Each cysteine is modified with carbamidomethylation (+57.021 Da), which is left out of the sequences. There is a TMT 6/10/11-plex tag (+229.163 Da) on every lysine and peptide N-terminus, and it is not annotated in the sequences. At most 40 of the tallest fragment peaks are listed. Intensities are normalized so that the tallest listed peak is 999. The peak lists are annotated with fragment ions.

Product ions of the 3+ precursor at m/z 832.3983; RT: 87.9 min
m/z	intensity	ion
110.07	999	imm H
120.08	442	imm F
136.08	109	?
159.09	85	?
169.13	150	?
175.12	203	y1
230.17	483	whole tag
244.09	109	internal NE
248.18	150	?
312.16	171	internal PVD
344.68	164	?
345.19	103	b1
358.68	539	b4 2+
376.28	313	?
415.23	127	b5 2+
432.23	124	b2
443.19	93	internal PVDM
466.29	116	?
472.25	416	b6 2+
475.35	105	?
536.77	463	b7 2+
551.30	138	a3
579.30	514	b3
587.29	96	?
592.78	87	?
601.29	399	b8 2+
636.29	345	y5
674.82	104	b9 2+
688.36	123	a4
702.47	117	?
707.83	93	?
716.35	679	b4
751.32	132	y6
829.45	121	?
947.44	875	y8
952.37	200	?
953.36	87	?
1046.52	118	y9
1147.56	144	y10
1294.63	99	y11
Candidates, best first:
  DSFHLNEEFTVPVDMMQAR [very likely, 90%]
PTMs: only the fixed ones
Molecular formula: C106[13C]4H168N27[15N]O34S2
Monoisotopic mass: 2494.1824 Da
Error: -3.7 ppm
Share of listed intensity explained: 80%
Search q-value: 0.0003
Neutral mass: 2494.173 Da

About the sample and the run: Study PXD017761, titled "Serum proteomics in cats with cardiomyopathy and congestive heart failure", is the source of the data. Species: Felis catus. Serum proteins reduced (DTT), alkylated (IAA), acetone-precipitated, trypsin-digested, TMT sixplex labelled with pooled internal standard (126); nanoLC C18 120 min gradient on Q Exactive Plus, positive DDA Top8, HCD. Sample details: material: serum. Proteolysis was carried out with trypsin.